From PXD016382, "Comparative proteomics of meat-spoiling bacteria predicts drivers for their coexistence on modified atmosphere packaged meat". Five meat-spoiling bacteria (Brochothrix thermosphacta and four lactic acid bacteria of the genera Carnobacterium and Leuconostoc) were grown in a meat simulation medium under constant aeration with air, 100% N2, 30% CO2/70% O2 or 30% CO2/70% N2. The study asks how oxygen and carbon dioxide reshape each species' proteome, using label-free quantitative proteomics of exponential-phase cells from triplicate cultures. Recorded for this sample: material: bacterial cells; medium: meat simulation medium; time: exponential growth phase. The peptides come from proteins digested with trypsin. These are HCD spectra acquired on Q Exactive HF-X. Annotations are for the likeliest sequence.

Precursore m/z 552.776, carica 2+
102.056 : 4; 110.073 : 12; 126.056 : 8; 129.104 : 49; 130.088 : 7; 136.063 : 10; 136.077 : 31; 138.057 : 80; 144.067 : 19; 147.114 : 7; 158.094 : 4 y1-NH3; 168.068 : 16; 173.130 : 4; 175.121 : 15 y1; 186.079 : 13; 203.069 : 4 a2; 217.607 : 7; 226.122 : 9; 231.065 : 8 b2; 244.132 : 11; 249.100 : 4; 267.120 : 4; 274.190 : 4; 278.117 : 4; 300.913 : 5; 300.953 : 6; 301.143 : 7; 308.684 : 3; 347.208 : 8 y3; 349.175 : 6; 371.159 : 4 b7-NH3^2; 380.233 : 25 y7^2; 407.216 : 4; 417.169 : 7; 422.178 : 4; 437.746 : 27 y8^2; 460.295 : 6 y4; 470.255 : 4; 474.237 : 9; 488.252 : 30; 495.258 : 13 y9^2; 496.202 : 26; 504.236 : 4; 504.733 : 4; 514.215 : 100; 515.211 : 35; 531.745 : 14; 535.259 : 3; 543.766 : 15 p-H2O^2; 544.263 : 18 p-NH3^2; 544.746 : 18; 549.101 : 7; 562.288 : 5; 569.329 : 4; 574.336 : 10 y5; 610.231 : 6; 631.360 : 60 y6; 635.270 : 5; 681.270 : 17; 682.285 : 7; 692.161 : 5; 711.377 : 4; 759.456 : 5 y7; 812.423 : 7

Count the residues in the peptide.
10 amino acid residues.

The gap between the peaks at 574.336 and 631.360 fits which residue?
gap=57.024; residue=glycine (G); residue mass=57.021

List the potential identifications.
DDDKGNLTAR
Assignment confidence: near certain, 99%

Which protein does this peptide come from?
M20/M25/M40 family metallo-hydrolase (KII88_09375, A0AB35G1Q2, Leuconostoc gelidum), residues 107 to 116; it is shared, with other genes numbering 1.

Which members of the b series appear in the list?
b2.